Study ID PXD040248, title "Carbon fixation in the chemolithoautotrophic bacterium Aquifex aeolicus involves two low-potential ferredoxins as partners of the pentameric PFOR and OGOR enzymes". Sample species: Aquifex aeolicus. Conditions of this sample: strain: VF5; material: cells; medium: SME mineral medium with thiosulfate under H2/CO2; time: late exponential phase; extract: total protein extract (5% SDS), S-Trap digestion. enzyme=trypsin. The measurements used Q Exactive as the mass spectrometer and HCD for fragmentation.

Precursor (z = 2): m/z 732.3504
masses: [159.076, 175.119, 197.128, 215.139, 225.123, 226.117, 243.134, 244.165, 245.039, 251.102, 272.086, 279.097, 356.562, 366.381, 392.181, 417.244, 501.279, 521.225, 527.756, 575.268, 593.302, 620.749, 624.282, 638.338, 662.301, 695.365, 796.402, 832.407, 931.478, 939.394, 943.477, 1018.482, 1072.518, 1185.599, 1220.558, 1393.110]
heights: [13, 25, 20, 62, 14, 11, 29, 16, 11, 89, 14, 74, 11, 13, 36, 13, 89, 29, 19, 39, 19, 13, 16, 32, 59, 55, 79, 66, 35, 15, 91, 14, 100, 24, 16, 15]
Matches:
#1 DYIEFTGHPTQR (confidence 99%)
Chemical formula: C65H94N18O21 | Precursor mass error: +1.5 ppm | Backbone bonds with an ion: 8 of 11 | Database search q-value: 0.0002 | Protein match: cysteine desulfurase (nifS2, O66947) | Observed mass: 1462.686 Da | Order taken from the database: D1-Y2, P9-Q11
Peak labels:
y1	175.119
y4	501.279
y5	638.338
y6	695.365
y7	796.402
y8	943.477
y9	1072.518
y10	1185.599
y10^2	593.302
b2	279.097
b3	392.181
b4	521.225
y9-H2O^2	527.756
a2	251.102
internal TG	159.076
internal IE-CO	215.139
internal IE-H2O	225.123
internal IE	243.134